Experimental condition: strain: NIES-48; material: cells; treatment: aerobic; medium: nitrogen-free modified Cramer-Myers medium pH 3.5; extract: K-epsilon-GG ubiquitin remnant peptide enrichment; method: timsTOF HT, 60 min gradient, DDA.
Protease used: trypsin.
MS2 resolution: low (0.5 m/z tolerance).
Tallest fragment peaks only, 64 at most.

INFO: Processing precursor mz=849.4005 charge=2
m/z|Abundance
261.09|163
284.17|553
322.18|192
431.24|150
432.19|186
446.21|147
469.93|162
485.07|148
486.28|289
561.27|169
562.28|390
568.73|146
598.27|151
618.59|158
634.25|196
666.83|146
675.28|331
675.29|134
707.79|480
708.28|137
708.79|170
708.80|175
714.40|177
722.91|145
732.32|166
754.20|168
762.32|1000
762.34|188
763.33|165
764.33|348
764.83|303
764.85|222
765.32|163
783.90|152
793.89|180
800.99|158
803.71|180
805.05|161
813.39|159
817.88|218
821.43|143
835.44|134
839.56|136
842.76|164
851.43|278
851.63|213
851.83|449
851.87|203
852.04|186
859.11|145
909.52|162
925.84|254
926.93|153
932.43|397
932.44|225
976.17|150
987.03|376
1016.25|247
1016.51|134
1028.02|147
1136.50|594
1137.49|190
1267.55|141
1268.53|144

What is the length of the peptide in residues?
A total of 17 residues.

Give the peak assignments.
y4 at 432.19, y5 +E at 561.27, y7 +GG at 675.28, y8 +S at 762.32, y10 +GI at 932.43, y12 +GM[+15.9949] at 1136.50, y12++ at 568.73, y13 +M at 1267.55, y13++ at 634.25, y14++ +F at 707.79, y15++ +L at 764.33, b3 +GIL at 284.17, b4 +F at 431.24, b5 +M at 562.28

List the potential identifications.
1. GILFMGM[+15.9949]GISGGEEGAR [0.99]